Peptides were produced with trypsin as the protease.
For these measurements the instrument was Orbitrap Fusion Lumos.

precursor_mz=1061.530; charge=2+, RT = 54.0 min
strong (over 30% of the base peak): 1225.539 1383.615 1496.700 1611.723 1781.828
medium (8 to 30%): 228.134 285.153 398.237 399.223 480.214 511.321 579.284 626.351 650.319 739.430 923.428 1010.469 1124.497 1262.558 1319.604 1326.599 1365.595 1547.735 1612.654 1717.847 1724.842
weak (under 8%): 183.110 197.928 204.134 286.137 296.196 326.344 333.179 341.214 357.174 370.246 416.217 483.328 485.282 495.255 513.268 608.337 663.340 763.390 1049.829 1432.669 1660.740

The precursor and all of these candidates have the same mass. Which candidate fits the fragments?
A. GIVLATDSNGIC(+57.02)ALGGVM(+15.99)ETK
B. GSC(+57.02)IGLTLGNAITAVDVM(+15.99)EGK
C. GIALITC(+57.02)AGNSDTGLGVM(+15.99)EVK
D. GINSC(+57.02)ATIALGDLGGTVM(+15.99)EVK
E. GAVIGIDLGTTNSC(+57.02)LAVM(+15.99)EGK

E - GAVIGIDLGTTNSC(+57.02)LAVM(+15.99)EGK.

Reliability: 99%
Ions assigned: 204.134 y2, 228.134 b3, 286.137 internal GID, 333.179 y3, 341.214 b4, 370.246 a5, 398.237 b5, 399.223 internal IGID, 480.214 y4, 483.328 a6, 511.321 b6, 579.284 y5, 608.337 b7-H2O, 626.351 b7, 650.319 y6, 739.430 b8, 763.390 y7, 923.428 y8, 1010.469 y9, 1124.497 y10, 1225.539 y11, 1326.599 y12, 1365.595 y13-H2O, 1383.615 y13, 1496.700 y14, 1547.735 y15-CH4SO, 1611.723 y15, 1724.842 y16, 1781.828 y17